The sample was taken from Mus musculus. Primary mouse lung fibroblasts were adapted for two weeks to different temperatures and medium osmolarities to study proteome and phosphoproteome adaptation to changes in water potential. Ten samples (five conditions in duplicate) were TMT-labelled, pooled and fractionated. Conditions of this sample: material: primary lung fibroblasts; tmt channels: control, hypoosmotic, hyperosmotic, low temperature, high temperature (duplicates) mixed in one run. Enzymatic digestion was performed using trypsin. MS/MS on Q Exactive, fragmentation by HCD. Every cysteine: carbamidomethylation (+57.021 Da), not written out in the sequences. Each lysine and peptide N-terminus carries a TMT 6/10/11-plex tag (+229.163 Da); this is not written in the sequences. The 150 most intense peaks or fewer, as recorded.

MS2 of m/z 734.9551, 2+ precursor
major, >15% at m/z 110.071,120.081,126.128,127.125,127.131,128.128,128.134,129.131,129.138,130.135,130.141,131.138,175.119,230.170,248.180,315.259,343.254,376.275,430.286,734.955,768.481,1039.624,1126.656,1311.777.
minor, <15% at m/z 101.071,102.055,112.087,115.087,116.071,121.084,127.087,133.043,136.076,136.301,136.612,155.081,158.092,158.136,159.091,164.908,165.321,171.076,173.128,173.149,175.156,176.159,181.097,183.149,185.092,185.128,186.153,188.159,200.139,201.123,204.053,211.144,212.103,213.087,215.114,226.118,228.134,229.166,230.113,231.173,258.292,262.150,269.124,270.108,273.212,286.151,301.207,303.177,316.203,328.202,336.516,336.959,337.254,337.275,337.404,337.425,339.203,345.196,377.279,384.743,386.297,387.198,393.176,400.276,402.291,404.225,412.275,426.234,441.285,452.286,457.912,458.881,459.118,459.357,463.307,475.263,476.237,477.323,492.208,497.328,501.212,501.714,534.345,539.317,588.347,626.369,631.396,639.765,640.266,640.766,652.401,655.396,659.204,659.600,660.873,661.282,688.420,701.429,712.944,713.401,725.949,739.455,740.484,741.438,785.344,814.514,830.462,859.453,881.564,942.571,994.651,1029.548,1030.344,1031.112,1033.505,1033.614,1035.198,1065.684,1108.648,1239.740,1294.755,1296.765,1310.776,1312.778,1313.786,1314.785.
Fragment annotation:
- immonium Q, 101.071
- immonium R-NH3, 112.087
- reporter, 126.128
- reporter, 127.125
- reporter, 127.131
- reporter, 128.128
- reporter, 128.134
- reporter, 129.131
- reporter, 129.138
- reporter, 130.135
- reporter, 130.141
- reporter, 131.138
- y1-NH3, 158.092
- y1, 175.119
- whole tag, 230.170
- whole tag 13C, 231.173
- y2-NH3, 286.151
- y2, 303.177
- a1, 315.259
- int(PQL), 339.203
- b1, 343.254
- y3-NH3, 387.198
- a2, 402.291
- y3, 404.225
- b2-H2O, 412.275
- int(SPQL), 426.234
- b2, 430.286
- int(PQLL), 452.286
- y4, 475.263
- y5, 588.347
- b4, 655.396
- y6, 701.429
- precursor-H2O^2, 725.949
- precursor^2, 734.955
- a5, 740.484
- b5, 768.481
- y7, 814.514
- b6, 881.564
- y8, 942.571
- b7, 994.651
- y9, 1039.624
- b8, 1065.684
- y10-H2O, 1108.648
- y10, 1126.656
Best match: ISPQLLLATQR, high
PTMs: only the fixed ones
Formula: C63[13C]4H118N17[15N]O18
Theoretical neutral mass: 1467.8976 Da
Share of listed intensity explained: 68%
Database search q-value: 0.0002
Source protein: Metal transporter CNNM3 (Cnnm3, Q32NY4)
Position in protein: 498-508
Organism: Mus musculus
Observed mass: 1467.896 Da